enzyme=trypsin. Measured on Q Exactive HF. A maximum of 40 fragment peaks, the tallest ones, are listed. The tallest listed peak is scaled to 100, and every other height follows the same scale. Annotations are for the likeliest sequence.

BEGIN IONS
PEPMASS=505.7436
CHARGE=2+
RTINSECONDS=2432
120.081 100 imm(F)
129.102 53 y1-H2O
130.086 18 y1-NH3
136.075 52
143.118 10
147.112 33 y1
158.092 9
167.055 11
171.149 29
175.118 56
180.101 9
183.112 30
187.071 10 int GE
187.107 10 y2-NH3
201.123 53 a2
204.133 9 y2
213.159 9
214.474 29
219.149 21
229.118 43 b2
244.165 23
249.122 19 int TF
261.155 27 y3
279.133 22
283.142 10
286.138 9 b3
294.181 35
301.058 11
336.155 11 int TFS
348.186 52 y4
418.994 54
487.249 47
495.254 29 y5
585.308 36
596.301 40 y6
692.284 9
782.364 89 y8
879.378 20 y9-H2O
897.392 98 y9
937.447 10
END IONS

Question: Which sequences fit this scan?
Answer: IDGETFSGGK [high]

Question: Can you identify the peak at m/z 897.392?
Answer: The ion observed at m/z 897.392 is y9. It represents the last 9 residues (DGETFSGGK), charge 1+.

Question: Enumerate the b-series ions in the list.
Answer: b2 and b3.